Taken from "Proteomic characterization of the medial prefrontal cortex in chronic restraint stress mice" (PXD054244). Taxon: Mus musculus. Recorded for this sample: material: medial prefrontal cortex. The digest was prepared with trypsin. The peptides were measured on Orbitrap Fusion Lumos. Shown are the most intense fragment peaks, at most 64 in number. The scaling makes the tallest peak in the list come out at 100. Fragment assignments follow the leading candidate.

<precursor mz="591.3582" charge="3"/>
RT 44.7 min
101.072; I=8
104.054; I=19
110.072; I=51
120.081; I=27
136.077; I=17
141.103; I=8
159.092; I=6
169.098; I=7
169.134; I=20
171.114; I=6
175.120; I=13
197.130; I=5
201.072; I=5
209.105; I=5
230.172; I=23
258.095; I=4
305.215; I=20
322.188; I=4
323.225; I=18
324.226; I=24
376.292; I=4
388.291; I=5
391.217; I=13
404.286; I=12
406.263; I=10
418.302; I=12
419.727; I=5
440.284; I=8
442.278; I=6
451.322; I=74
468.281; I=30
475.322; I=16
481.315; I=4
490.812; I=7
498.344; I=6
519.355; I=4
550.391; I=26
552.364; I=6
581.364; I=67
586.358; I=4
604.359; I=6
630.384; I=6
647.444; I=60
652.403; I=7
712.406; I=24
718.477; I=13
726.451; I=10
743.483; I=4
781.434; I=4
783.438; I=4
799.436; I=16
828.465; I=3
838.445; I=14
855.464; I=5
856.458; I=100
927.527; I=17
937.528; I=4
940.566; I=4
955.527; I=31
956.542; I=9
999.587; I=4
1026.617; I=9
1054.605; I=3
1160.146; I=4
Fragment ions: 451.32 is y_1, 550.39 is y_2, 647.44 is y_3, 324.23 is y_3 2+, 718.48 is y_4, 468.28 is b_1, 581.36 is b_2, 712.41 is b_3, 799.44 is b_4, 856.46 is b_5, 955.53 is b_6, 1054.61 is b_7, 781.43 is b_4-H2O, 838.45 is b_5-H2O, 440.28 is a_1, 828.47 is a_5, 927.53 is a_6, 141.10 is AP-CO internal, 169.10 is AP internal, 169.13 is PV-CO internal, 171.11 is VA internal, 197.13 is PV internal, 104.05 is Imm-M, 136.08 is Imm-Y, 305.22 is cleaved tag
Hits: {"[+304.2071]-YLMSGVVAPVK[+304.2071]": 0.90}
Modified residues: a TMTpro tag on the N-terminus and a TMTpro tag on K11
Elemental formula: C70[13C]14H140N14[15N]4O20S
Calculated mass: 1771.0563 Da
Mass error: -2.0 ppm
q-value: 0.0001
From protein: Non-lysosomal glucosylceramidase (Gba2, Q69ZF3)
Protein positions: 567-577
Order taken from the database: none